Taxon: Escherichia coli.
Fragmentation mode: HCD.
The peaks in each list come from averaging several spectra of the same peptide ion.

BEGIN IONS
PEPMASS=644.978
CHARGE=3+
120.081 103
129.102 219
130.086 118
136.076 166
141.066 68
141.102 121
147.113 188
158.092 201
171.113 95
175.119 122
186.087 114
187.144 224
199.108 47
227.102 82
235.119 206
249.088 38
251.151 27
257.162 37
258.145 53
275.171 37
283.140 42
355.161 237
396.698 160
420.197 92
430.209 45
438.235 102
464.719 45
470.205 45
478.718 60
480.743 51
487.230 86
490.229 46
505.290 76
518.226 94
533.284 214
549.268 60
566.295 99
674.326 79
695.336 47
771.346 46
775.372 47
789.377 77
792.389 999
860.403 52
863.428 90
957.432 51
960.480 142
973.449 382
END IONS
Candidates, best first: {"NAPHLPNDNPAPEQYQK": "firm, 99%"}
Modified residues: none
Calculated monoisotopic mass: 1931.9126 Da
Matched intensity: 80%
Cleavages seen: 13 of 16
Residues the ladder does not order: N1-A2, P6-D8
Peak assignments: 792.389 = y6, 973.449 = b9, 355.161 = int(PEQ), 129.102 = y1-18, 533.284 = b5, 235.119 = int(PH), 158.092 = a2, 147.113 = y1, 136.076 = imm Y, 396.698 = y6(2+), 960.480 = y8, 130.086 = y1-17, 186.087 = b2, 438.235 = y3, 566.295 = y4, 518.226 = int(PEQY), 420.197 = b4, 863.428 = y7, 487.230 = b9(2+), 227.102 = int(PE), 674.326 = int(PHLPND), 505.290 = a5, 549.268 = y4-17, 478.718 = b9-17(2+), 258.145 = y2-17, 480.743 = y8(2+), 695.336 = y5, 199.108 = int(PE-28), 430.209 = b8(2+), 283.140 = b3, 275.171 = y2, 257.162 = y2-18, 251.151 = int(HL)